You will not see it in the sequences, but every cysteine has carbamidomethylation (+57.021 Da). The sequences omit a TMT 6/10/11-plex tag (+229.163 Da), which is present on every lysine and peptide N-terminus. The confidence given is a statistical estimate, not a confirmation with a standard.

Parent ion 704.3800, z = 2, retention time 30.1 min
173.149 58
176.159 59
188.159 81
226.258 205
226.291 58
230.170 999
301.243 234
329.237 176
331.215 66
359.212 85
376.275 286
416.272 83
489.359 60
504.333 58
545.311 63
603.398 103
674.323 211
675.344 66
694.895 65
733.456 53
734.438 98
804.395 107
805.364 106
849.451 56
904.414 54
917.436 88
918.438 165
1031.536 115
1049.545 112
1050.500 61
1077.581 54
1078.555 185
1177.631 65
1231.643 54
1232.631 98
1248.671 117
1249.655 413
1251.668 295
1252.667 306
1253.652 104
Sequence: EAEDMVQK
Conf.: 99%
Monoisotopic mass: 1406.7481 Da; Precursor error: -1.9 ppm; Matched intensity: 40%; Cleavages seen: 5 of 7; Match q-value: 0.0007; Protein: Mitotic spindle assembly checkpoint protein MAD1 (MAD1L1, Q9Y6D9); Residues: 437-444; Order taken from the database: A2-D4
Annotated peaks: whole tag = 230.170 | a1 = 331.215 | b1 = 359.212 | y1 = 376.275 | y2 = 504.333 | y3 = 603.398 | b4 = 674.323 | y4 = 734.438 | b5 = 805.364 | b6 = 904.414 | y7-H2O = 1031.536 | y7 = 1049.545

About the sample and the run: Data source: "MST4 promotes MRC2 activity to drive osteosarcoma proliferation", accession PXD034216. Organism: Homo sapiens. Conditions of this sample: strain: SaOS-2; material: osteosarcoma cells; tmt mix: MST4 overexpression and empty vector control, three replicates each. Peptides were produced with trypsin as the protease. Mass spectrometer Orbitrap Fusion, fragmentation HCD.